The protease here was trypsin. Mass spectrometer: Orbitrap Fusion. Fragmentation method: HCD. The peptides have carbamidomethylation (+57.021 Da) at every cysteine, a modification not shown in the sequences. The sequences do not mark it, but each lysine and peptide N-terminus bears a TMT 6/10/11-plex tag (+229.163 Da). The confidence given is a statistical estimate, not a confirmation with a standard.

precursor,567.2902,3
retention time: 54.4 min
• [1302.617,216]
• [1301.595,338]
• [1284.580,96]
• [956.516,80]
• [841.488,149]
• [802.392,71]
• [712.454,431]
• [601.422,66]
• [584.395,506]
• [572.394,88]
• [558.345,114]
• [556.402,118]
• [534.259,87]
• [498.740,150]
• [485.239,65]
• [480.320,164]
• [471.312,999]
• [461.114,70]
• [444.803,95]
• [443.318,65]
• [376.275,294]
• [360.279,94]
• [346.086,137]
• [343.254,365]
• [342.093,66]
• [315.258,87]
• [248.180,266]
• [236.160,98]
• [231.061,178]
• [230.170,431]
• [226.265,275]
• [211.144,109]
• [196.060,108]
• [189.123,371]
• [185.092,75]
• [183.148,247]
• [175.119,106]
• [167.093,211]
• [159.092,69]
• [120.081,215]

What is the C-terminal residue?
Glycine [G].

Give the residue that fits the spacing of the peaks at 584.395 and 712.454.
gap=128.059; residue=glutamine (Q); residue mass=128.059

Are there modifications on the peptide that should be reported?
None.

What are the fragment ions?
189.123 y2+ | 343.254 b1+ | 471.312 b2+ | 584.395 b3+ | 712.454 b4+ | 841.488 b5+ | 956.516 b6+ | 1301.595 b9+ | 1284.580 b9-NH3+ | 315.258 a1+ | 443.318 a2+ | 556.402 a3+ | 183.148 internal PL-CO | 211.144 internal PL | 231.061 internal DD | 346.086 internal DDD | 461.114 internal DDDD | 230.170 tag ion

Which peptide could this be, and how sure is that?
LQLQEDDDDPLIG
Reliability: firm